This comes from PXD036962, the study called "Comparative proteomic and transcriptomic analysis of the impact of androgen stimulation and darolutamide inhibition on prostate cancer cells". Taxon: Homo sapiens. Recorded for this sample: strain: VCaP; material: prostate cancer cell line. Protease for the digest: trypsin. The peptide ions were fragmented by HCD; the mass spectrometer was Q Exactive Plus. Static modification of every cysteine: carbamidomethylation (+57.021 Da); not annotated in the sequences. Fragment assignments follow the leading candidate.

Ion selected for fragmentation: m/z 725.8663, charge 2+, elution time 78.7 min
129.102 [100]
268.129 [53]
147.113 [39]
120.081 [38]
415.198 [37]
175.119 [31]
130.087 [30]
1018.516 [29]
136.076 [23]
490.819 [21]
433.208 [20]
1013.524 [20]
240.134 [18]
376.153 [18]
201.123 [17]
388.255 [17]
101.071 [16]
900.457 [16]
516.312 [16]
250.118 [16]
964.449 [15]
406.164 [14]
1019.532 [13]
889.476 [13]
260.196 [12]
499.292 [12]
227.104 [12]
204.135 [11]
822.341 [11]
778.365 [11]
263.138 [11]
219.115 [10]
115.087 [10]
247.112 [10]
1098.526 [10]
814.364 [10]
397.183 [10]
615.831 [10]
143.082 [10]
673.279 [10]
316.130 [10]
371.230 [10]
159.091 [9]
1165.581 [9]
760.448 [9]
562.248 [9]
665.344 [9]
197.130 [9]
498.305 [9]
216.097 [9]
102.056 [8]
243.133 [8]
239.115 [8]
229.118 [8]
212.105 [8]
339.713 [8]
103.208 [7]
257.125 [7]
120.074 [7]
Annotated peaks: y1+ (147.113), y2+ (260.196), y3+ (388.255), y4+ (516.312), y6+ (760.448), y7+ (889.476), y8+ (1018.516), y9+ (1165.581), b3+ (433.208), b4+ (562.248), b6+ (822.341), y1-H2O+ (129.102), y1-NH3+ (130.087), y3-NH3+ (371.230), y4-H2O+ (498.305), y4-NH3+ (499.292), b2-H2O+ (268.129), b3-H2O+ (415.198), b5-H2O+ (673.279), imm. Q (101.071), imm. E (102.056), imm. F (120.081)
Proposed sequence: (+27.99)-EKFEEMIQQIK, probability 85%
Monoisotopic mass: 1449.7174 Da; Backbone bonds with an ion: 9 of 10; Protein match: T-complex protein 1 subunit epsilon (CCT5, P48643); Residues: 283-293; Precursor neutral mass: 1449.718 Da; Residues the ladder does not order: E1-K2